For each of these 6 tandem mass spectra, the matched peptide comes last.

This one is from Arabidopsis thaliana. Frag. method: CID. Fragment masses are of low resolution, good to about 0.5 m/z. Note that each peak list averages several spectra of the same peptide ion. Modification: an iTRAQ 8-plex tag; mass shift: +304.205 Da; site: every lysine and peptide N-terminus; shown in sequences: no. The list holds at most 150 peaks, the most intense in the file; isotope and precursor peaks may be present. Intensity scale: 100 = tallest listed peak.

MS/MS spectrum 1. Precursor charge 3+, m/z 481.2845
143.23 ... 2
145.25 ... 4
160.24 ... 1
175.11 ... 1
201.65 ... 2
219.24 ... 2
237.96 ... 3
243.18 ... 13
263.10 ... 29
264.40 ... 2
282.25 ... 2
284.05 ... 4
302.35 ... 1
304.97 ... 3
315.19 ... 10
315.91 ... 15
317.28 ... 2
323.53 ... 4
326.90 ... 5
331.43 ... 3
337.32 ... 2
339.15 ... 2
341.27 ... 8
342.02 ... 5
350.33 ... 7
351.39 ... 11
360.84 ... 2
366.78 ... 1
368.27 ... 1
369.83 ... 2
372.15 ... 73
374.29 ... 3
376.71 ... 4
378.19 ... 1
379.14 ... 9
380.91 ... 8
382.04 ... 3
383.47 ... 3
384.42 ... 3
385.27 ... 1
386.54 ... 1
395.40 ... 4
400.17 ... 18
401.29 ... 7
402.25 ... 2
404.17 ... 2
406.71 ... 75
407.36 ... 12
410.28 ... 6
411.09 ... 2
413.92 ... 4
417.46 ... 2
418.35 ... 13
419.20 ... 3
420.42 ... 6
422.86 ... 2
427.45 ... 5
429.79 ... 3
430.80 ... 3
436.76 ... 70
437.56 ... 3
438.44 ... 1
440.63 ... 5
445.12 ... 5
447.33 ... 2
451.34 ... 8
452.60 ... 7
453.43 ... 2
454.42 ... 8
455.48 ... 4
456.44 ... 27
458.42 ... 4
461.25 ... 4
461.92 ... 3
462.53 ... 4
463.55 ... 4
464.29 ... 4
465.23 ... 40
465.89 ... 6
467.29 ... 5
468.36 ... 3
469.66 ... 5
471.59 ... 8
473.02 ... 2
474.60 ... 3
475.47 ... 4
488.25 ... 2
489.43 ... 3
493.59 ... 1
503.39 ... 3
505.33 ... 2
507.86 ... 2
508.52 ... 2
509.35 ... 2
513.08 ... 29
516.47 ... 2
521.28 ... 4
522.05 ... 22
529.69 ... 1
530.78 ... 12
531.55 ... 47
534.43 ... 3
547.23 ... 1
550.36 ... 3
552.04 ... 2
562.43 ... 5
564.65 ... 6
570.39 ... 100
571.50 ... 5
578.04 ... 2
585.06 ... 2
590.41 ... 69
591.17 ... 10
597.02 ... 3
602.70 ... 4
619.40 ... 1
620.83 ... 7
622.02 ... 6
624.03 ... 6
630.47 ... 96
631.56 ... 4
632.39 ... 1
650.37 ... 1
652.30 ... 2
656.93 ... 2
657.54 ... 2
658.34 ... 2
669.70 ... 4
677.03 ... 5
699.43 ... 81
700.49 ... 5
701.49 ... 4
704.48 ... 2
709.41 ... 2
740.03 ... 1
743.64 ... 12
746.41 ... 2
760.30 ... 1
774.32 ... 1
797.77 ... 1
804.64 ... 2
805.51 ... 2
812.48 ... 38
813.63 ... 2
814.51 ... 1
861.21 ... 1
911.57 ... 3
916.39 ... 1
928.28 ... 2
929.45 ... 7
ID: ILVIEGLHPM[+15.9949] (0.99)
Molecular formula: C59[13C]7H112N15[15N]O17S
Cleavages seen: 8 of 9
Protein: Phosphoribulokinase, chloroplastic (At1g32060, P25697)
Protein's organism: Arabidopsis thaliana
Matched peaks: 263.10 (y2), 315.91 (b3²⁺), 400.17 (y3), 401.29 (y3 isotope), 406.71 (y7²⁺), 418.35 (b1), 419.20 (b1 isotope), 436.76 (b5²⁺), 456.44 (y8²⁺ or b6-H2O²⁺), 465.23 (b6²⁺), 522.05 (b7²⁺), 531.55 (b2), 570.39 (y5), 571.50 (y5 isotope), 590.41 (b8²⁺), 630.47 (b3), 631.56 (b3 isotope), 699.43 (y6), 700.49 (y6 isotope), 743.64 (b4), 812.48 (y7), 813.63 (y7 isotope)

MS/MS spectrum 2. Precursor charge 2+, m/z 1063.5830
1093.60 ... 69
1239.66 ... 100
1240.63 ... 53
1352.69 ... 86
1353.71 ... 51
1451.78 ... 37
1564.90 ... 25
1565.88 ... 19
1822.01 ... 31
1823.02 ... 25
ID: GAELVLFPEGFIGGYPR (0.90)
Molecular formula: C94[13C]7H152N23[15N]O26
Cleavages seen: 4 of 16
Protein: Nitrilase 1 (NIT1, P32961)
Protein's organism: Arabidopsis thaliana
Matched peaks: 1239.66 (y11), 1240.63 (y11 isotope), 1352.69 (y12), 1353.71 (y12 isotope), 1451.78 (y13), 1564.90 (y14), 1565.88 (y14 isotope)

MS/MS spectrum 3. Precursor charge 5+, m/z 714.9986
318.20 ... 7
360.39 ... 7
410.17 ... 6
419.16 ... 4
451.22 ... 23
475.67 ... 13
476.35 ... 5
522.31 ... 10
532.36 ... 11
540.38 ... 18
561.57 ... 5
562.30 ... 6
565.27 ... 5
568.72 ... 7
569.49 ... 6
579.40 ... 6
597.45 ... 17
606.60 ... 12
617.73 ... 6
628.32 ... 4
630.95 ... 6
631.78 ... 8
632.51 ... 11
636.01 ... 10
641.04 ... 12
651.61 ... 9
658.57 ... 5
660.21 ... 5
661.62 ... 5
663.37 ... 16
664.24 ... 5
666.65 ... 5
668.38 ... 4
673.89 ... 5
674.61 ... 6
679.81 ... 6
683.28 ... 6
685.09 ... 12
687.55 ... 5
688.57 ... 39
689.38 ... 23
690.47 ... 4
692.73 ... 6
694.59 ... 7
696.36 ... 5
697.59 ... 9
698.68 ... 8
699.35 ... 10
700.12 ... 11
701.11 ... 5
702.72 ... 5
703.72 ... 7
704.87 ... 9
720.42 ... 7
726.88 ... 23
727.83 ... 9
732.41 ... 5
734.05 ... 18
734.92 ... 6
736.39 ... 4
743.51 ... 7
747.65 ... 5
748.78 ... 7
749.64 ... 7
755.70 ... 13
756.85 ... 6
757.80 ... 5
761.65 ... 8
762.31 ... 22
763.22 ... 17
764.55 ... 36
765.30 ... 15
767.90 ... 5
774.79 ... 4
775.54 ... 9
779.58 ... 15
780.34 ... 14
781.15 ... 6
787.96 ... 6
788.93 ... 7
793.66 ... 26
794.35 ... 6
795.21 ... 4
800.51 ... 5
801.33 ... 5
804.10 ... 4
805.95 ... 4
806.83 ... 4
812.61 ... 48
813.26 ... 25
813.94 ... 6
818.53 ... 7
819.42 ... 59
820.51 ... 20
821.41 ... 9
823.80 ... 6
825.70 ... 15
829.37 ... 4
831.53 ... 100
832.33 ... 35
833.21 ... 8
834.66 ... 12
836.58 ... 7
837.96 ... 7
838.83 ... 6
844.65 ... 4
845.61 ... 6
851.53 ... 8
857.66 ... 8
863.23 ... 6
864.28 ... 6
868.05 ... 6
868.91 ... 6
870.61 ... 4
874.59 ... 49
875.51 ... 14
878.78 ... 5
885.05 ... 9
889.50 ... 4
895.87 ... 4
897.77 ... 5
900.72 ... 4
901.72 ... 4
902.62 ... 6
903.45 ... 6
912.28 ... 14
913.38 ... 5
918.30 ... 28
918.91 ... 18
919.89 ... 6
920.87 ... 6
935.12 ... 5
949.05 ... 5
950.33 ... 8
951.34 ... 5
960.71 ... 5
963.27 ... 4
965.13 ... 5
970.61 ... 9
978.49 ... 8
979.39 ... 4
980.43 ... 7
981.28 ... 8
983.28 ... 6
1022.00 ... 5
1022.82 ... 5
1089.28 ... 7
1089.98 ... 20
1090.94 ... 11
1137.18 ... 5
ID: NLMGVMEGGSIPALSGLEDALKAEQK (0.99)
Molecular formula: C134[13C]21H264N39[15N]3O48S2
Cleavages seen: 15 of 25
Protein: Signal recognition particle subunit SRP54, chloroplastic (FFC, P37107)
Protein's organism: Arabidopsis thaliana
Matched peaks: 419.16 (b1), 451.22 (y1), 532.36 (b2), 579.40 (y2), 606.60 (y5²⁺), 663.37 (b3), 664.24 (b3 isotope), 720.42 (b4), 726.88 (y15³⁺), 764.55 (y16³⁺), 779.58 (y4), 793.66 (y17³⁺), 812.61 (y18³⁺), 819.42 (b5), 820.51 (b5 isotope), 831.53 (y19³⁺), 874.59 (y20³⁺), 918.30 (y21³⁺), 950.33 (b6), 951.34 (b6 isotope), 1089.98 (y15²⁺)

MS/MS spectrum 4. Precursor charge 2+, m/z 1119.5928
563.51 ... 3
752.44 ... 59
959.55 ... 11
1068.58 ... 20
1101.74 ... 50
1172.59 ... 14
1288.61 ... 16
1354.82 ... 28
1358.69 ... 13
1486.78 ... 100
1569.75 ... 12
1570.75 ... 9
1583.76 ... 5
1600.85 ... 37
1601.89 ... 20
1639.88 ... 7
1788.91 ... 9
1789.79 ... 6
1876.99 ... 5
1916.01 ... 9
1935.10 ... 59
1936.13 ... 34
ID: GYIDMSTVDAETSLK (0.90)
Molecular formula: C83[13C]14H160N22[15N]2O33S
Cleavages seen: 4 of 14
Protein: Glyoxylate/succinic semialdehyde reductase 1 (GLYR1, Q9LSV0)
Protein's organism: Arabidopsis thaliana
Matched peaks: 752.44 (y4), 1354.82 (y10), 1486.78 (b11), 1569.75 (b12-H2O), 1570.75 (b12-H2O isotope), 1583.76 (y12-NH3), 1600.85 (y12), 1601.89 (y12 isotope), 1876.99 (y14)

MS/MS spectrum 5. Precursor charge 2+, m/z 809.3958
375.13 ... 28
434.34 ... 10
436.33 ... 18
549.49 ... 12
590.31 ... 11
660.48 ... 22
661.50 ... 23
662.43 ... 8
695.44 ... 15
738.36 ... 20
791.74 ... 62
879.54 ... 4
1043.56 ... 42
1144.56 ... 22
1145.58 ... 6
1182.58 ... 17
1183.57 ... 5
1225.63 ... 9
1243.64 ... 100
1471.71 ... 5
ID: MGGTTQYTVNNQ (0.99)
Molecular formula: C60[13C]7H108N19[15N]O24S
Cleavages seen: 6 of 11
Protein: Ribulose bisphosphate carboxylase/oxygenase activase, chloroplastic (RCA, P10896)
Protein's organism: Arabidopsis thaliana
Matched peaks: 375.13 (y3), 436.33 (b1), 738.36 (y6), 1043.56 (b7), 1144.56 (b8), 1145.58 (b8 isotope), 1182.58 (y11), 1183.57 (y11 isotope), 1225.63 (b9-H2O), 1243.64 (b9), 1471.71 (b11)

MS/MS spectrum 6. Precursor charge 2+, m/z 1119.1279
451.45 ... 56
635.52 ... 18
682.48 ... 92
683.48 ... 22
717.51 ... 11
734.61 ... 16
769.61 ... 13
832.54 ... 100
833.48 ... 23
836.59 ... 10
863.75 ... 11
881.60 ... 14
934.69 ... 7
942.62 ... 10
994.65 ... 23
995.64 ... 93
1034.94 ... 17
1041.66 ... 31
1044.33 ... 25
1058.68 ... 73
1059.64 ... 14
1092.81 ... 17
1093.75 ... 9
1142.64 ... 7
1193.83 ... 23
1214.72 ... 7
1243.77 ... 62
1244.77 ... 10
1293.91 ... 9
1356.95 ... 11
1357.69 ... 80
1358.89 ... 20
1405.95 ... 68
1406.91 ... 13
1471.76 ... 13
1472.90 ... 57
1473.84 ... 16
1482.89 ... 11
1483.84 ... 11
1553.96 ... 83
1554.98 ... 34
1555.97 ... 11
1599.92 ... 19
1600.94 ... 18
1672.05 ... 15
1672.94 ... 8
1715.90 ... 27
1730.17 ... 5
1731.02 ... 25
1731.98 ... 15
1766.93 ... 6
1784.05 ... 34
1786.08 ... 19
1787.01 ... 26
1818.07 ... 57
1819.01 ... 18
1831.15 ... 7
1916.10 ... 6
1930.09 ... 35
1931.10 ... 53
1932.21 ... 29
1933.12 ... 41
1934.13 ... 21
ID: DSPLDIIAIN[+0.9840]DTGGVK (0.99)
Molecular formula: C84[13C]14H165N23[15N]2O33
Cleavages seen: 9 of 15
Protein: Glyceraldehyde-3-phosphate dehydrogenase GAPA1, chloroplastic (GAPA1, P25856)
Protein's organism: Arabidopsis thaliana
Matched peaks: 451.45 (y1), 717.51 (b4), 832.54 (b5), 833.48 (b5 isotope), 995.64 (y7), 1058.68 (b7), 1059.64 (b7 isotope), 1214.72 (a9), 1357.69 (b10), 1405.95 (y11), 1406.91 (y11 isotope), 1472.90 (b11), 1473.84 (b11 isotope), 1731.02 (y14), 1731.98 (y14 isotope), 1787.01 (b15), 1818.07 (y15), 1819.01 (y15 isotope)